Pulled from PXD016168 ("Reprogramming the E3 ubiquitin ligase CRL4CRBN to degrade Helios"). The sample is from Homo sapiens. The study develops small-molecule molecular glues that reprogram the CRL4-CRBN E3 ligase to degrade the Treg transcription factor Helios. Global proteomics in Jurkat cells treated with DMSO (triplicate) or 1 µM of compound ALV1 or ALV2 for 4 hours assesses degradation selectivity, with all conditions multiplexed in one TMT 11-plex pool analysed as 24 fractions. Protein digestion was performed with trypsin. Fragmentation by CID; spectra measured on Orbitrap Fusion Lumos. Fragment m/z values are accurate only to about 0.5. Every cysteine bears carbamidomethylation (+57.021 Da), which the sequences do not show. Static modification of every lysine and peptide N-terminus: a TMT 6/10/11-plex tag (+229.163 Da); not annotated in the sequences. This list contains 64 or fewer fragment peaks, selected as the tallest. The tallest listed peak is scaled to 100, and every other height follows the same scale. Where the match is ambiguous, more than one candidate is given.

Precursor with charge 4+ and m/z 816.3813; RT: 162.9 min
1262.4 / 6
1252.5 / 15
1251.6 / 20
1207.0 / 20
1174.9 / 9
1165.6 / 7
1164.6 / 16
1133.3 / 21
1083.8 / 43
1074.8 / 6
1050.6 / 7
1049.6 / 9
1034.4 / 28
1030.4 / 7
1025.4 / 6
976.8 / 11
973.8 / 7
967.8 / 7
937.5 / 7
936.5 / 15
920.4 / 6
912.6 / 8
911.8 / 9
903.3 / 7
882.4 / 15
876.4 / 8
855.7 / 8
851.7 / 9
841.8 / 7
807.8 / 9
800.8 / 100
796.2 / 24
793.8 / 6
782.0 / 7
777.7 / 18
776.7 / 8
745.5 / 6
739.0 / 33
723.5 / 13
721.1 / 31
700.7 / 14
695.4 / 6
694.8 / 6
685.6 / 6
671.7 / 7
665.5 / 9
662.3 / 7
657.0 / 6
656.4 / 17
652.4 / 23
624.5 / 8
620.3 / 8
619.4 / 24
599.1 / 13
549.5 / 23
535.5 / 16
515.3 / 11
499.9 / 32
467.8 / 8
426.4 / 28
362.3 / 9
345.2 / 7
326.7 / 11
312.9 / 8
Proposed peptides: {"DLGHAQM[Oxidation]VVDELFSSHSDLDSDSELDR": "99%"}
Modified residues: oxidation on M7
Elemental formula: C133[13C]4H213N36[15N]O53S
Calculated mass: 3261.4935 Da
Error: +0.8 ppm
Cleavages seen: 17 of 26
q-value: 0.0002
Source protein: Nuclear pore complex protein Nup133 (NUP133, Q8WUM0)
Organism: Homo sapiens
Observed mass: 3261.496 Da
Order not fixed by the main ion series: L2-G3, S14-H16, D20-D22, S23-R27
Fragment ions: 326.7 -> b4^2; 345.2 -> b1; 362.3 -> b5^2; 426.4 -> b6^2; 499.9 -> b7^2; 515.3 -> b3; 549.5 -> b8^2; 599.1 -> b9^2; 619.4 -> y5; 620.3 -> y5 13C; 652.4 -> b4; 656.4 -> b10^2; 700.7 -> b17^3; 721.1 -> b11^2; 723.5 -> b5; 777.7 -> b12^2; 782.0 -> y14^2; 855.7 -> y15^2; 882.4 -> b22^3; 936.5 -> y8; 937.5 -> y8 13C; 976.8 -> y17^2; 1034.4 -> y18^2; 1049.6 -> y9; 1050.6 -> y9 13C; 1083.8 -> y19^2; 1133.3 -> y20^2; 1164.6 -> y10; 1165.6 -> y10 13C; 1207.0 -> y21^2; 1251.6 -> y11; 1252.5 -> y11 13C